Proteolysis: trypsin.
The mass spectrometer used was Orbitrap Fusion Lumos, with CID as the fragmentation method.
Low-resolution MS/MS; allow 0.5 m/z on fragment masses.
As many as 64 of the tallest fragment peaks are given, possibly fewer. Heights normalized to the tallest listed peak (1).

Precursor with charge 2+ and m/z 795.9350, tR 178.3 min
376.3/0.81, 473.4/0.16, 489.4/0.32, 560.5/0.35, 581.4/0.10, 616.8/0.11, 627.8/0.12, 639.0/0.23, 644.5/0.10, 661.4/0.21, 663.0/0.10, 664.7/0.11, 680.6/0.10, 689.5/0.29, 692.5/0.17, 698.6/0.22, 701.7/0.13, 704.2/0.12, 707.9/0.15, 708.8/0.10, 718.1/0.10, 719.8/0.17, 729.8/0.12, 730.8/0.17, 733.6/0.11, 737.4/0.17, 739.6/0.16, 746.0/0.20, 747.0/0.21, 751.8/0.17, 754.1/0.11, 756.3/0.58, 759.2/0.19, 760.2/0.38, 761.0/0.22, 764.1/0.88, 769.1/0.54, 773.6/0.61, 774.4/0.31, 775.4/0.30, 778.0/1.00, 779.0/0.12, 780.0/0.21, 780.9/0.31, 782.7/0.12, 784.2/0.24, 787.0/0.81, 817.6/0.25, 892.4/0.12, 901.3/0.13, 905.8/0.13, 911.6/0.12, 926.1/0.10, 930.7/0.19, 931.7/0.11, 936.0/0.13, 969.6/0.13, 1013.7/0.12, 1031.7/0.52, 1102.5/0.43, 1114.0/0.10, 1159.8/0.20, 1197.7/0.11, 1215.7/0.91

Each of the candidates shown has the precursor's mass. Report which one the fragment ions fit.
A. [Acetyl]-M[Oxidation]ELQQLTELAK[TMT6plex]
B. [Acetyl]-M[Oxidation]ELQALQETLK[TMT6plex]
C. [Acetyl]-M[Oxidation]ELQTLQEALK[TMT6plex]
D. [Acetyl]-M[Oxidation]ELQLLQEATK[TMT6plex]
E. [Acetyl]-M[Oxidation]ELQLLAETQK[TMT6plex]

The answer is C, [Acetyl]-M[Oxidation]ELQTLQEALK[TMT6plex]. Series b and y, matched ions: 7 for A, 9 for B, 13 for C, 6 for D and 6 for E.

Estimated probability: 99%
Fragment matches: 376.3: y1, 489.4: y2, 560.5: y3, 689.5: y4, 817.6: y5, 930.7: y6, 1031.7: y7, 1159.8: y8, 701.7: y10 2+, 661.4: b5, 1102.5: b9, 1215.7: b10, 1197.7: b10-H2O, 787.0: parent-H2O 2+, 931.7: y6 isotope